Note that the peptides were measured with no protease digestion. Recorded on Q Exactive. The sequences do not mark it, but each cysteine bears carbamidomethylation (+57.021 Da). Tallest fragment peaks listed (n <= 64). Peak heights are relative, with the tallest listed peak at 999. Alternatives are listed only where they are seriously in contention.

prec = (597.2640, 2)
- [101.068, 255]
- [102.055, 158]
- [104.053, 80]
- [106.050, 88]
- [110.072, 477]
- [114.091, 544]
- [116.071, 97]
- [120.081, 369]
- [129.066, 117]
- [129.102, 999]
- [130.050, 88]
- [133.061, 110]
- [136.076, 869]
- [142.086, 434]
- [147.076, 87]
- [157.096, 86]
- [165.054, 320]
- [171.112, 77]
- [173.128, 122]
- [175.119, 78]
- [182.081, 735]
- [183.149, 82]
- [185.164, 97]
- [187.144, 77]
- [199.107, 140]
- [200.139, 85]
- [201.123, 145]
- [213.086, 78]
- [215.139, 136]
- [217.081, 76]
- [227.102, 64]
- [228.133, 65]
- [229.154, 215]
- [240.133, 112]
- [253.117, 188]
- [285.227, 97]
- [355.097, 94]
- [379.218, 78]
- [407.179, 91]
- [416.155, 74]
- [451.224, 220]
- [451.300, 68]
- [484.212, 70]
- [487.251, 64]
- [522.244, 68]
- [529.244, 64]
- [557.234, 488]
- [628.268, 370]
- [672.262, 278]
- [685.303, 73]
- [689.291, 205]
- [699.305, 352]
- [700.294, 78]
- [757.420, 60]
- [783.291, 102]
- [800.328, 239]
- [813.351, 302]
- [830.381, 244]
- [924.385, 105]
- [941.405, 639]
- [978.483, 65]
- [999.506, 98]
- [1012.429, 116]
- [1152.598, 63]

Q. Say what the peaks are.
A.
mz,ion
110.07,Imm-H
114.09,a1
136.08,Imm-Y
142.09,b1
182.08,y1
253.12,y2
407.18,b7++
416.16,int(DYH)
557.23,b4
628.27,b5
699.31,b6
813.35,b7
924.39,b8-NH3
941.41,b8
1012.43,b9

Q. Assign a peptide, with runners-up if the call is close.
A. [Acetyl]-VDYHAANQAY
Certainty: 99%

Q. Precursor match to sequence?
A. Compared with the calculated m/z (597.2647), the error amounts to -1.2 ppm.

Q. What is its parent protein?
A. Alpha-actinin-4 (Actn4, P57780), residues 2 to 11.

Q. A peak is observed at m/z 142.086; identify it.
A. The m/z 142.086 peak is b1, meaning the first residue (V), charge 1+.